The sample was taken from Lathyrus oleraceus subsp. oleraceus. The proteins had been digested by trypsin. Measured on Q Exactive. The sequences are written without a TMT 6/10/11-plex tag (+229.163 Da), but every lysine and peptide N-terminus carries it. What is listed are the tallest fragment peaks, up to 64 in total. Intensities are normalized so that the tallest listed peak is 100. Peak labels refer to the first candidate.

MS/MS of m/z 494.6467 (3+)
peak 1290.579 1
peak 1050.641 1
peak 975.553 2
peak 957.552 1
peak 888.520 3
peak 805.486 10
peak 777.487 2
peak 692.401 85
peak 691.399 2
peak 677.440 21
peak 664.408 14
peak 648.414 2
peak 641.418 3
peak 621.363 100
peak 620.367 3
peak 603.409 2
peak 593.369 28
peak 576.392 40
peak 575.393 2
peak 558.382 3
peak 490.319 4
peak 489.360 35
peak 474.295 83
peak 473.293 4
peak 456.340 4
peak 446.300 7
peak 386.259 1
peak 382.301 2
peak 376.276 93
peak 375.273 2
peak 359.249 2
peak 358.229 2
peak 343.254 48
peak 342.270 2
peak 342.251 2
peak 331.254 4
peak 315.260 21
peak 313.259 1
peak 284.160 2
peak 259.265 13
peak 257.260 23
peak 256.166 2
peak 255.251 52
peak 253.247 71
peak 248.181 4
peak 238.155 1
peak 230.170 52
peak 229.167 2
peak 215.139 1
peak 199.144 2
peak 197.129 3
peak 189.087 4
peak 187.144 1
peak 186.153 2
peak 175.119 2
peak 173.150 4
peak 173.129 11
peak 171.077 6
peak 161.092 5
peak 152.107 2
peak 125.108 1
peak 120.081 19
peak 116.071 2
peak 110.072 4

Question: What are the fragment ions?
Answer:
376.28 → y1 +K
489.36 → y2 +I
576.39 → y3 +S
677.44 → y4 +T
343.25 → b1 +I
474.30 → b2 +M
621.36 → b3 +F
692.40 → b4 +A
805.49 → b5 +L
359.25 → y1-17
558.38 → y3-18
888.52 → b6-18
975.55 → b7-18
315.26 → a1
446.30 → a2
593.37 → a3
664.41 → a4
777.49 → a5
161.09 → internal TS-28
171.08 → internal TS-18
187.14 → internal LT-28
189.09 → internal TS
197.13 → internal LT-18
215.14 → internal LT
120.08 → Imm-F
230.17 → cleaved tag

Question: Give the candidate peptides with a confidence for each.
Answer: IMFALTSIK, probability 99%